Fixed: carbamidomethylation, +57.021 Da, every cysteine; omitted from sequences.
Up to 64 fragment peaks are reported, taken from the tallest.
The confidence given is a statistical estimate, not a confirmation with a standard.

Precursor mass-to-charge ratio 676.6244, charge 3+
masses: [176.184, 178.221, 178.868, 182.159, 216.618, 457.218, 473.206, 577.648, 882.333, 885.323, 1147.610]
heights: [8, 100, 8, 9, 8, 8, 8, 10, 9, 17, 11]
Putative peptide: K[GG]GSSNNQDVVTCDMACK
Est. probability: 60%
Lower-ranked matches: n/a
Observed mass: 2026.851 Da
Peak identities: 473.206 (b8(2+)), 885.323 (y7)

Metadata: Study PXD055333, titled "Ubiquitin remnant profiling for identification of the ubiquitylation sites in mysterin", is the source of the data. Organism of origin: Homo sapiens. Sample details: strain: HEK293T; material: cells; genotype: mysterin RING finger and RZ finger mutant (H4014N/H4509A) overexpression; extract: K-ε-GG ubiquitin remnant peptide enrichment. Peptides were generated by digestion with trypsin. Mass spectrometer Orbitrap Fusion Lumos, fragmentation HCD.